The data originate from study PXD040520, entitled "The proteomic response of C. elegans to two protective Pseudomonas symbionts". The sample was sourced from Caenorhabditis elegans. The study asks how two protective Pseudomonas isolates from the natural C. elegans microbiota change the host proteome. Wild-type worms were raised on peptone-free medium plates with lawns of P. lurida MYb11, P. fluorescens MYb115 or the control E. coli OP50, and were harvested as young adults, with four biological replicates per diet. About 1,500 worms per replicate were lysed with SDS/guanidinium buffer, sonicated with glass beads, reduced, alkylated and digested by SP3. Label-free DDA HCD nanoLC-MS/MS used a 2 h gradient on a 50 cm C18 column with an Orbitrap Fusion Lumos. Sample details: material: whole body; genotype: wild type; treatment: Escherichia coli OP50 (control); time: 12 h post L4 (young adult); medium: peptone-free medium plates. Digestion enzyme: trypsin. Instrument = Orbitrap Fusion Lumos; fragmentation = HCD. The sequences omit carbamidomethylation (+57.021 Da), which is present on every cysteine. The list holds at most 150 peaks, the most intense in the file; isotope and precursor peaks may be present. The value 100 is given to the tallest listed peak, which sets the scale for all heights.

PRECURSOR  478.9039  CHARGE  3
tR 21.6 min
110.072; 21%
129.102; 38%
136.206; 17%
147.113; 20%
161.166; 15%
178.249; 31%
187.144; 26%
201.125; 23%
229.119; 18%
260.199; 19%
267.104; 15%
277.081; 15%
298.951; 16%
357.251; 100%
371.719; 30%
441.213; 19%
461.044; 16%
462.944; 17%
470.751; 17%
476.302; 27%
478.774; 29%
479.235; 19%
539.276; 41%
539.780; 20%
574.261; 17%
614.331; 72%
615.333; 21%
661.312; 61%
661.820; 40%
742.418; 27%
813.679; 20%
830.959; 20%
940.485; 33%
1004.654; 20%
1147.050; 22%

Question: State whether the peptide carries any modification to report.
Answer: No.

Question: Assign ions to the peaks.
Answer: 147.113 (y1); 260.199 (y2); 357.251 (y3); 940.485 (y9); 470.751 (y9(2+)); 539.276 (y10(2+)); 661.312 (y12(2+)); 441.213 (y12(3+)); 229.119 (b2); 129.102 (y1-H2O); 476.302 (y4-H2O); 201.125 (a2); 110.072 (immonium H); 539.780 (y10(2+)+i); 661.820 (y12(2+)+i)

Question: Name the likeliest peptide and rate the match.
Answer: IDEHGTNSSHPLK (prob. 99%)